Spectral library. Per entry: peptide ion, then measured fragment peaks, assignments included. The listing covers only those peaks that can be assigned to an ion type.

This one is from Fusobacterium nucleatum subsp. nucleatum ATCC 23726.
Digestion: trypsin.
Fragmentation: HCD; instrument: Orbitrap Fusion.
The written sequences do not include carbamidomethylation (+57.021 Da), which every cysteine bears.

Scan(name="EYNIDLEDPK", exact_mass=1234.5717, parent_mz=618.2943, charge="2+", masses=[129.102, 130.087, 136.076, 147.113, 200.140, 201.124, 215.140, 226.156, 228.135, 229.119, 243.135, 244.166, 265.119, 275.103, 278.114, 293.114, 343.162, 358.162, 359.194, 389.147, 407.157, 473.189, 488.237, 601.321, 716.348, 829.432, 943.475], heights=[18, 4, 22, 12, 12, 15, 14, 13, 7, 8, 9, 100, 36, 15, 4, 6, 7, 5, 6, 26, 5, 4, 5, 10, 23, 6, 6], assignment=["y1-H2O", "y1-NH3", "Imm-Y", "y1", "int(NI-CO)", "int(ID-CO)", "int(LE-CO)", "y2-H2O", "int(NI)", "int(ID)", "int(LE)", "y2", "a2", "b2-H2O", "int(YN)", "b2", "int(NID)", "int(DLE)", "y3", "b3-H2O", "b3", "int(DLED)", "y4", "y5", "y6", "y7", "y8"])
Estimated probability: 0.99

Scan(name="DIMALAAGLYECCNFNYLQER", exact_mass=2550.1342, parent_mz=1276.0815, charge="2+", masses=[175.119, 201.124, 203.085, 229.119, 304.163, 316.169, 360.160, 371.194, 431.197, 432.221, 516.284, 544.281, 545.305, 615.317, 708.370, 743.379, 822.410, 969.477, 1083.524, 1243.559, 1403.587, 1532.626, 1695.692, 1696.694, 1865.794, 1936.828], heights=[37, 48, 16, 60, 16, 28, 83, 15, 100, 28, 16, 26, 30, 21, 31, 19, 37, 23, 22, 14, 37, 30, 37, 47, 26, 17], assignment=["y1", "a2", "int(MA)", "b2", "y2", "int(IMA)", "b3", "int(LQE)", "b4", "y3", "a5", "b5", "y4", "b6", "y5", "b8", "y6", "y7", "y8", "y9", "y10", "y11", "y12", "y12 iso1", "y14", "y15"])
Estimated probability: 0.99

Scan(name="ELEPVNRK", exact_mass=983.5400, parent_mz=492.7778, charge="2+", masses=[102.055, 129.102, 130.086, 147.113, 169.134, 197.129, 215.139, 225.124, 243.134, 307.193, 362.709, 400.231, 417.257, 467.273, 483.772, 516.326, 596.353, 613.379, 724.411, 742.422], heights=[23, 12, 5, 7, 7, 37, 70, 15, 17, 30, 24, 7, 16, 5, 3, 14, 9, 100, 7, 23], assignment=["a1", "y1-H2O", "y1-NH3", "y1", "int(PV-CO)", "int(PV)", "a2", "b2-H2O", "b2", "y5++", "y6-H2O++", "y3-NH3", "y3", "int(PVNR)", "p-H2O++", "y4", "y5-NH3", "y5", "y6-H2O", "y6"])
Estimated probability: 0.99

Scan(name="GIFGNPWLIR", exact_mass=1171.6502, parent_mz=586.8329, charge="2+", masses=[120.081, 143.118, 159.092, 171.113, 175.119, 177.102, 205.098, 256.145, 271.177, 284.140, 288.204, 300.171, 318.182, 319.141, 342.714, 384.262, 397.225, 401.288, 570.341, 667.395, 684.421, 781.438, 798.465, 855.486, 1002.554], heights=[100, 64, 4, 12, 25, 5, 11, 7, 5, 16, 10, 4, 4, 10, 15, 4, 13, 15, 3, 9, 99, 4, 16, 59, 52], assignment=["Imm-F", "a2", "Imm-W", "b2", "y1", "int(FG-CO)", "int(FG)", "int(PW-CO)", "y2-NH3", "int(PW)", "y2", "b3-H2O", "b3", "int(FGN)", "y5++", "y3-NH3", "int(PWL)", "y3", "y4-NH3", "y5-NH3", "y5", "y6-NH3", "y6", "y7", "y8"])
Estimated probability: 0.99

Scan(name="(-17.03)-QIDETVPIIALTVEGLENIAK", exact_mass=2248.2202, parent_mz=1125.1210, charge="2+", masses=[197.128, 225.124, 310.213, 324.228, 328.114, 340.151, 346.125, 395.266, 414.198, 445.278, 469.194, 508.348, 552.231, 570.242, 651.300, 744.426, 873.468, 1073.585, 1186.663, 1257.710, 1370.785, 1580.925, 1581.930], heights=[22, 12, 11, 24, 100, 37, 14, 25, 12, 13, 13, 10, 83, 32, 22, 22, 20, 21, 15, 18, 12, 31, 41], assignment=["a2", "b2", "int(VPI)", "int(PII)", "int(DET-H2O)", "b3", "int(DET)", "int(PIIA)", "int(GLEN)", "y4", "b4", "int(PIIAL)", "b5-H2O", "b5", "b6-H2O", "y7", "y8", "y10", "y11", "y12", "y13", "y15", "y15 iso1"])
Estimated probability: 0.99